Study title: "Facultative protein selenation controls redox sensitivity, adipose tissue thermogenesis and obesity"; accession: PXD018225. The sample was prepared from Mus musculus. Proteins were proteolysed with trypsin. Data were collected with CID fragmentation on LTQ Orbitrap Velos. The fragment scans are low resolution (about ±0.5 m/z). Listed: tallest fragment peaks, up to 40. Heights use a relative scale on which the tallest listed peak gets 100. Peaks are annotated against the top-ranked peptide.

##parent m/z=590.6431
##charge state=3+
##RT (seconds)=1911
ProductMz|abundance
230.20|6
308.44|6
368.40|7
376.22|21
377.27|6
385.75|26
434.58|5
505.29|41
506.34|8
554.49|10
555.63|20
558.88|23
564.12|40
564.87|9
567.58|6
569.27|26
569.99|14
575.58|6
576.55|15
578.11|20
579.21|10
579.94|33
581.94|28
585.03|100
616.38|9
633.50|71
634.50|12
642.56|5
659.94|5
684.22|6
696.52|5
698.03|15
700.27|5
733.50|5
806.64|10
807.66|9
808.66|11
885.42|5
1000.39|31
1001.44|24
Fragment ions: y1 = 376.22 | y1 isotope = 377.27 | y4 2+ = 385.75 | y2 = 505.29 | y2 isotope = 506.34 | y7 2+ = 564.87 | b7 2+ = 569.27 | precursor-H2O 3+ = 585.03 | y3-NH3 = 616.38 | b8 2+ or y3 = 633.50 | b3 = 642.56 | b9 2+ = 698.03 | b6 = 1000.39 | b6 isotope = 1001.44
Peptide: [+229.1629]-C[+125.0477]ALGWDHQEK[+229.1629] (prob. 99%)
PTMs: a TMT 6/10/11-plex tag on the N-terminus, N-ethylmaleimide on C1 and a TMT 6/10/11-plex tag on K10
Chemical formula: C73[13C]8H122N18[15N]2O22S
Monoisotopic mass: 1768.8972 Da
Backbone bonds with an ion: 5 of 9
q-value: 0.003
Protein's organism: Mus musculus
Observed mass: 1768.907 Da
Order not shown by the fragments: C1-L3, G4-D6